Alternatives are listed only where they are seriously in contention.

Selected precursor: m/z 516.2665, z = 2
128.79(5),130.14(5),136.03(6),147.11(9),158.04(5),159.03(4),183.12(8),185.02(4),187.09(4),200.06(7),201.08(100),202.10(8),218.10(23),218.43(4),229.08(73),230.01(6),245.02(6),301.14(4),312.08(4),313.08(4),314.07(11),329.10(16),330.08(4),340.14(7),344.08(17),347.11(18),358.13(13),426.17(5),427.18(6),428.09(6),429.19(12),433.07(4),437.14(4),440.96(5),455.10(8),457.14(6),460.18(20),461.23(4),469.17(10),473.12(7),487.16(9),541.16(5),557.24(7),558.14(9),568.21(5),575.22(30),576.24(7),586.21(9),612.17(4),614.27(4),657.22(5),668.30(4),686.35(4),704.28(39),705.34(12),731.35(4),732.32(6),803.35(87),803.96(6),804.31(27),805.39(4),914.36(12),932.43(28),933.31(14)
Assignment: VEVEDLEAK
Posterior probability: 0.99
Other possibilities: nothing close
Monoisotopic mass: 1030.5183 Da | Precursor error: +0.2 ppm | Explained intensity: 66% | Protein match: Peptide chain release factor 1 (prfA, Q110D7) | Residues: 85-93 | Species: Trichodesmium erythraeum | Stretches of unproven order: none
Matched peaks:
147.11  y1
200.06  y2-H2O
201.08  a2
218.10  y2
229.08  b2
329.10  y3-H2O
347.11  y3
429.19  a4
457.14  b4
460.18  y4
461.23  y4 isotope
557.24  y5-H2O
558.14  y5-NH3
575.22  y5
576.24  y5 isotope
686.35  y6-H2O
704.28  y6
705.34  y6 isotope
803.35  y7
914.36  y8-H2O
932.43  y8
933.31  y8 isotope

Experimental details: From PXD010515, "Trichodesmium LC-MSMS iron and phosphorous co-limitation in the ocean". The sample was prepared from Trichodesmium erythraeum IMS101. Proteins extracted, embedded in polyacrylamide tube gel, reduced, alkylated, trypsin digested, peptides extracted; label-free LC-MS/MS on Orbitrap Fusion. Digested with trypsin. Instrument: Orbitrap Fusion. Fragments were measured at unit resolution, so match them within 0.5 m/z.